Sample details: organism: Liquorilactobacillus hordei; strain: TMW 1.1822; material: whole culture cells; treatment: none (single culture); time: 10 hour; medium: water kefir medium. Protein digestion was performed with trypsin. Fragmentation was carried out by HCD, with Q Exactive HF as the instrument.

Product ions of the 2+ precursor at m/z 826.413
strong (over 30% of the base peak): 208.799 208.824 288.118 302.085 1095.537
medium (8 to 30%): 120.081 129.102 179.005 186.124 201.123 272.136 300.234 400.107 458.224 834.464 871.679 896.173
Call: TADIGVGM[Oxidation]GITGTEVSK
Conf.: 90%
Monoisotopic mass: 1650.8135 Da | Share of listed intensity explained: 36% | Backbone bonds with an ion: 4 of 16 | Protein match: P-type Ca(2+) transporter (BSQ49_00870, A0A3Q8C8D5) | Protein's organism: Liquorilactobacillus hordei | Neutral mass: 1650.811 Da
Peak assignments:
- 288.12: b3
- 1095.54: y11
- 129.10: y1-H2O
- 458.22: b5
- 834.46: y8